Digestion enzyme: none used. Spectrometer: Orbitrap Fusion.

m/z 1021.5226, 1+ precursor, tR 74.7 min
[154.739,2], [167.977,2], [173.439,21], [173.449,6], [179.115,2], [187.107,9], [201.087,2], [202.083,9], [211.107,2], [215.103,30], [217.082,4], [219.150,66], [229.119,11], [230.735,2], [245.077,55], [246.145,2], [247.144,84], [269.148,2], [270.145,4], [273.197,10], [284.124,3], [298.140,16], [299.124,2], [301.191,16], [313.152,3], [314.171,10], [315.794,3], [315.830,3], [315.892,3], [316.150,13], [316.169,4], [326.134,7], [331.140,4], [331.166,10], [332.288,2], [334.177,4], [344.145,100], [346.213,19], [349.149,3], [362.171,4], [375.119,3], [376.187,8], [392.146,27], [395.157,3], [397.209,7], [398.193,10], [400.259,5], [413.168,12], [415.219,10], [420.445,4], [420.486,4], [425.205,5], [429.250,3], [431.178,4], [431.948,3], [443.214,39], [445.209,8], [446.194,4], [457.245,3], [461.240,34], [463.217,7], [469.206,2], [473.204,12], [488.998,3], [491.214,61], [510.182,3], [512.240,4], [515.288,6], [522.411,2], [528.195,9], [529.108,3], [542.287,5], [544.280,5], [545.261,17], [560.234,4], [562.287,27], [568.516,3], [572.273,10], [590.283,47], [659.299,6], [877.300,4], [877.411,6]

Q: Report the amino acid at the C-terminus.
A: Leucine or isoleucine [L/I].

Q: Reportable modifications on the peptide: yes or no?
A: No, nothing to report.

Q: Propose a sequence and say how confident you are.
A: FVVDEVSNI
Estimated confidence: confident

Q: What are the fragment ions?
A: [(219.150, "a2"), (246.145, "y2"), (247.144, "b2"), (298.140, "int. EVS-H2O"), (314.171, "int. VVD"), (316.150, "int. EVS"), (326.134, "int. VDE-H2O"), (344.145, "int. VDE"), (346.213, "b3"), (415.219, "y4-NH3"), (431.178, "int. DEVS"), (443.214, "int. VVDE"), (461.240, "b4"), (562.287, "a5"), (572.273, "b5-H2O"), (590.283, "b5")]

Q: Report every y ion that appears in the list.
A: y2.

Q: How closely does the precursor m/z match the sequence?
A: The error is +2.5 ppm relative to the theoretical m/z of 1021.5201.